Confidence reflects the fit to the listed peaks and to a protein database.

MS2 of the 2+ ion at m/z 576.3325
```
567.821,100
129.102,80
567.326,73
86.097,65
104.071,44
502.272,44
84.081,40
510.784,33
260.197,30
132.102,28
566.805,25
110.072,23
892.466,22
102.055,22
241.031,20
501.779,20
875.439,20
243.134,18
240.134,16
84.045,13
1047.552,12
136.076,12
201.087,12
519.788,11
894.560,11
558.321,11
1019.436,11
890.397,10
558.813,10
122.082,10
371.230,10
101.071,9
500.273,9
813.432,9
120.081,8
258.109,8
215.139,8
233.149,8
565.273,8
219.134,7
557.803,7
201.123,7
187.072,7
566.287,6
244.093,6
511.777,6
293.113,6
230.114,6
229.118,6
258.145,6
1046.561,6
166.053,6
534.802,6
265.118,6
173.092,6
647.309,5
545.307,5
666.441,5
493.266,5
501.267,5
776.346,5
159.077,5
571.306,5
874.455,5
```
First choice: QELDRLHKL
Reliability: 95%
Chemical formula: C50H86N16O15; Theoretical neutral mass: 1150.6459 Da; Intensity explained: 58%; Source protein: Sodium channel and clathrin linker 1 (SCLT1, Q96NL6); Position in protein: 156-164; Observed mass: 1150.650 Da
Peak identities: 567.821 precursor-NH3++, 567.326 precursor-H2O++, 86.097 L/I immonium, 502.272 b8-NH3++, 84.081 K-NH3 immonium, 510.784 b8++, 260.197 y2, 132.102 y1, 110.072 H immonium, 892.466 b7, 102.055 E immonium, 501.779 b8-H2O++, 875.439 b7-NH3, 243.134 internal EL, 84.045 E-H2O immonium, 894.560 y7, 101.071 a1, 258.109 b2, 215.139 internal EL-CO, 201.123 internal LD-CO, 230.114 a2, 229.118 internal LD, 666.441 y5, 874.455 b7-H2O

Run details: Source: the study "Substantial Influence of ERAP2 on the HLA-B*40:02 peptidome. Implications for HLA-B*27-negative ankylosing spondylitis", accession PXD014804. This one is from Homo sapiens. Conditions of this sample: strain: HMy2.C1R transfected with HLA-B*40:02; material: B lymphoblastoid cells; extract: HLA class I-bound peptides (W6/32 immunoaffinity, acid elution). Undigested sample; no protease applied. How were the spectra acquired? On Q Exactive, using HCD.